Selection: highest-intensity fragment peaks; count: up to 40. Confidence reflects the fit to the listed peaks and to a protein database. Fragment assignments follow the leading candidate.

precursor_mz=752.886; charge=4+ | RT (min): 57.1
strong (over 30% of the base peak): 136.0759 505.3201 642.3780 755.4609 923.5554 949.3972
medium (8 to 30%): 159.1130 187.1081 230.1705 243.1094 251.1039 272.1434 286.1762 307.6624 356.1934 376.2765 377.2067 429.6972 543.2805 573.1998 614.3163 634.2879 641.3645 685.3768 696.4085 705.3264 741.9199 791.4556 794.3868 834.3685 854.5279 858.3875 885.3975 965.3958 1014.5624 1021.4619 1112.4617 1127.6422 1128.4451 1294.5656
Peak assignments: no assignments
Leading candidate: no peptide assigned
Precursor neutral mass: 3007.515 Da

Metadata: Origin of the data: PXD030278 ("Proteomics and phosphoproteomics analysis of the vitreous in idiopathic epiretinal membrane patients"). The sample under study is from Homo sapiens. The study characterizes the vitreous proteome and phosphoproteome of patients with idiopathic epiretinal membrane, compared with patients with idiopathic macular hole as controls, to find fibrosis-related biomarkers and therapeutic targets. Samples were TMT-labelled and pooled, with parallel reaction monitoring used for verification. Conditions of this sample: material: vitreous humor. Proteins were cut into peptides with trypsin. Recorded with HCD fragmentation (instrument: Orbitrap Exploris 480).